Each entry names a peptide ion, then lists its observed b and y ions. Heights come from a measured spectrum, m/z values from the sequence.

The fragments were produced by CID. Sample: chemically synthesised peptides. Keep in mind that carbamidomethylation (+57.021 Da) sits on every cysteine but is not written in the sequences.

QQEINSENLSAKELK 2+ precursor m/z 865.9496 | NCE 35
257.124 2 b2
260.197 9 y2
386.167 13 b3
389.239 11 y3
499.251 9 b4
516.290 11 y9++
517.334 22 y4
588.372 24 y5
613.294 7 b5
616.828 26 y11++
673.370 46 y12++
675.404 86 y6
700.326 8 b6
736.355 21 b13++
737.891 39 y13++
788.488 21 y7
792.897 45 b14++
829.369 37 b7
902.531 59 y8
943.412 2 b8
1031.573 24 y9
1056.496 10 b9
1118.605 45 y10
1143.528 4 b10
1214.565 9 b11
1232.648 100 y11
1342.660 13 b12
1345.732 22 y12
1471.702 12 b13
1474.775 19 y13
1602.833 3 y14

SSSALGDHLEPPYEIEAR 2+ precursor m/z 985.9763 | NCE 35
333.140 1 b4
375.199 1 y3
446.225 1 b5
488.283 4 y4
499.233 1 b10++
503.246 1 b6
547.759 1 b11++
552.272 3 y9++
596.286 1 b12++
608.814 1 y10++
617.325 2 y5
618.273 2 b7
677.344 5 y11++
677.817 5 b13++
734.857 1 y12++
742.339 1 b14++
755.332 12 b8
763.368 4 y13++
780.389 1 y6
798.881 1 b15++
819.910 6 y14++
863.402 1 b16++
868.416 25 b9
877.441 6 y7
898.944 6 y16++
942.460 1 y17++
974.494 100 y8
997.458 57 b10
1094.511 2 b11
1103.537 29 y9
1191.564 1 b12
1216.621 16 y10
1353.680 11 y11
1354.627 9 b13
1468.707 2 y12
1483.670 3 b14
1525.728 6 y13
1596.754 2 b15
1638.812 1 y14
1709.849 1 y15
1725.797 5 b16
1796.834 1 b17
1796.881 1 y16

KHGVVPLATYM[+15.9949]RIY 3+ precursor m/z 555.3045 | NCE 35
182.081 9 y1
226.137 1 y3++
261.163 1 b5++
266.161 2 b2
295.165 2 y2
299.655 1 y4++
309.690 2 b6++
323.183 1 b3
366.232 10 b7++
381.186 6 y5++
401.750 21 b8++
422.251 3 b4
431.710 18 y6++
451.266 7 y3
452.274 25 b9++
467.229 7 y7++
521.319 6 b5
523.771 1 y8++
533.806 12 b10++
572.297 8 y9++
598.302 18 y4
607.324 7 b11++
618.372 1 b6
621.831 3 y10++
671.365 1 y11++
685.374 6 b12++
699.876 1 y12++
731.456 7 b7
741.916 100 b13++
761.365 14 y5
768.406 5 y13++
802.493 10 b8
862.413 10 y6
903.541 3 b9
933.450 4 y7
1046.534 1 y8
1066.604 1 b10
1143.587 1 y9
1242.655 1 y10
1398.745 1 y12

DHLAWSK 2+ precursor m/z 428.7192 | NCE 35
147.113 13 y1
219.111 1 b4++
234.145 5 y2
246.134 3 y4++
253.093 40 b2
302.676 2 y5++
312.150 2 b5++
355.666 5 b6++
366.177 21 b3
371.206 54 y6++
420.224 100 y3
437.214 4 b4
491.261 27 y4
604.345 51 y5
623.294 4 b5
710.326 18 b6
741.404 1 y6

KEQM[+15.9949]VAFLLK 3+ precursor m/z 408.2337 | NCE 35
147.113 4 y1
187.144 4 y3++
193.605 1 b3++
258.145 5 b2
260.197 24 y2
267.123 20 b4++
296.197 10 y5++
316.657 45 b5++
345.731 6 y6++
352.176 100 b6++
373.281 19 y3
386.203 11 b3
419.249 5 y7++
425.710 8 b7++
482.252 28 b8++
483.278 5 y8++
520.349 89 y4
533.239 35 b4
538.794 9 b9++
591.386 56 y5
632.307 22 b5
690.455 9 y6
703.344 9 b6
850.413 1 b7
963.497 2 b8
965.549 1 y8